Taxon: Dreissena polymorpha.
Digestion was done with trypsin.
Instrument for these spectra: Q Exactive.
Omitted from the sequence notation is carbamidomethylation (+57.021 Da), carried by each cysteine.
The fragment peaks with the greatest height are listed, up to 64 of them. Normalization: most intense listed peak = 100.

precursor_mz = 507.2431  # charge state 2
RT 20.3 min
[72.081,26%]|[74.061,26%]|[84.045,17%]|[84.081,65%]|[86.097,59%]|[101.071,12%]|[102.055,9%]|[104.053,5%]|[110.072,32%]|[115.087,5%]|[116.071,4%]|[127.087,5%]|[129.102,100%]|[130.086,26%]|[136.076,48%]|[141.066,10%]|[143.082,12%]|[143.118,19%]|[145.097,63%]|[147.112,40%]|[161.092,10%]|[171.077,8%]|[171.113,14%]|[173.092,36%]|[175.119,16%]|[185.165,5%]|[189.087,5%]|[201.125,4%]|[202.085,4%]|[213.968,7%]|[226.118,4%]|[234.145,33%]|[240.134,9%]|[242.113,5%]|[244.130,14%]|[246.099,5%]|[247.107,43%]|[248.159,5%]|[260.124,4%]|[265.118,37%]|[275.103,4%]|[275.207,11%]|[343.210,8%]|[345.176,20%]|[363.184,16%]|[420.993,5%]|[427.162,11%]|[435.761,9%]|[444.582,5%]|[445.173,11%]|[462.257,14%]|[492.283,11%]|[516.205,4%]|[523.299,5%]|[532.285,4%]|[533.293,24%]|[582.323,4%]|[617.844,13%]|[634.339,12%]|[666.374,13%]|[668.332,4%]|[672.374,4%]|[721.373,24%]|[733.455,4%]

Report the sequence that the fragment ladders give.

Precursor record: m/z 507.2431 | charge 2+ | neutral mass 1012.472 Da.

The y-ion series, read from the C-terminus, with a start of 19.018 (water plus a proton):
y1 147.112: +128.094 = K
y2 234.145: +87.033 = S
y3 363.184: +129.039 = E
y4 462.257: +99.073 = V
y5 533.293: +71.036 = A
y6 634.339: +101.046 = T
y7 721.373: +87.034 = S
MH+ exceeds the last y ion by 292.11, corresponding to a gap that may be E + Y (this step gives no order)

Result: <gap 292.11>STAVESK, incomplete where a mass is shown.

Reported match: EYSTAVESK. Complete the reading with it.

292.11 = EY (calculated 292.106)
Calculated mass 1012.471 Da; observed 1012.472 Da.

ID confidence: secure
Ion assignments: Imm-V (72.08), Imm-T (74.06), Imm-E-H2O (84.05), Imm-K-NH3 (84.08), a1 (102.06), y1-H2O (129.10), y1-NH3 (130.09), Imm-Y (136.08), y1 (147.11), y2 (234.15), int STA-H2O (242.11), int STA (260.12), a2 (265.12), b2-H2O (275.10), y3-H2O (345.18), y3 (363.18), y4 (462.26), y5 (533.29), y6 (634.34), y7 (721.37)